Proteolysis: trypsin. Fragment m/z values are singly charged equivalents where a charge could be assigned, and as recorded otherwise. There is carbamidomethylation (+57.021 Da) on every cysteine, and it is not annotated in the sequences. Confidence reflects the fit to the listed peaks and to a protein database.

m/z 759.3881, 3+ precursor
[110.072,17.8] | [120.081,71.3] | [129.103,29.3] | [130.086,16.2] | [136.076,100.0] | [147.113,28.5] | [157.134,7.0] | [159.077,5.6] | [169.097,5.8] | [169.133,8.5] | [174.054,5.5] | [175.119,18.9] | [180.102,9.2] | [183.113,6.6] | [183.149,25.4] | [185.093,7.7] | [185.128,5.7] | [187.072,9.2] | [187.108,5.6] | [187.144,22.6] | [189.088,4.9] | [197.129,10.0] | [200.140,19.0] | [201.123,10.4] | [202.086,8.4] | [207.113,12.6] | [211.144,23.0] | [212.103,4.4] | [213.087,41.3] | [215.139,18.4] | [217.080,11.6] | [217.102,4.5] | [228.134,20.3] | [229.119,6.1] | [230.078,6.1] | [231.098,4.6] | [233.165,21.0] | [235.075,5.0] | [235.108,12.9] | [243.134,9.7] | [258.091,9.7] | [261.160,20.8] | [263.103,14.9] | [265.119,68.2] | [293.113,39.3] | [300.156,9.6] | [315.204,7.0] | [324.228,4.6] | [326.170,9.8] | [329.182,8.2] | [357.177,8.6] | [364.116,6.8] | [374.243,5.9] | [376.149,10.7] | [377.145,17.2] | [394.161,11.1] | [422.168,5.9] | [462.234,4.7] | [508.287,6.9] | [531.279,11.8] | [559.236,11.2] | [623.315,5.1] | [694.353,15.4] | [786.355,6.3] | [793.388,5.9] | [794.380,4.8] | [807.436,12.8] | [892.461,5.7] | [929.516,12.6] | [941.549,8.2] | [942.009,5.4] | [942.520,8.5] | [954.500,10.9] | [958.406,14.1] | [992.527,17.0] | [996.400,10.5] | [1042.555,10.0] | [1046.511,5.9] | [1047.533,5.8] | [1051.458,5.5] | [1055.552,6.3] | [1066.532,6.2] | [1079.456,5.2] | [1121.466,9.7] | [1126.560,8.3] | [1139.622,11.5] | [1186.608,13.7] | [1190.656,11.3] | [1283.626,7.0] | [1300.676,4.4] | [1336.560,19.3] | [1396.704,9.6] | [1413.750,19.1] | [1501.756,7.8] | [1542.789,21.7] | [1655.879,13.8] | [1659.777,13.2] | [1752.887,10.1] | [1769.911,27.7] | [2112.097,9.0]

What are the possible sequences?
YETLNLELNALRDENNNLK [0.99]

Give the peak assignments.
147.113 y1
374.243 y3
1186.608 y10
1300.676 y11
1413.750 y12
1542.789 y13
1655.879 y14
1769.911 y15
942.009 y16++
992.527 y17++
293.113 b2
394.161 b3
129.103 y1-H2O
130.086 y1-NH3
357.177 y6-H2O++
1283.626 y11-NH3
1396.704 y12-NH3
1752.887 y15-NH3
376.149 b3-H2O
265.119 a2
329.182 TLN internal
136.076 imm(Y)

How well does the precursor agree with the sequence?
m/z (calc) = 759.3888; error = -0.9 ppm.

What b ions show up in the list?
b2 and b3.

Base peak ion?
The peak at m/z 136.076 belongs to imm(Y), i.e. the immonium ion of tyrosine.

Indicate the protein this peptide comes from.
Golgin subfamily A member 4 (LOC118262310, A0A9R0EEZ8, Spodoptera frugiperda), residues 750 to 768 (other genes whose proteins hold it: 1).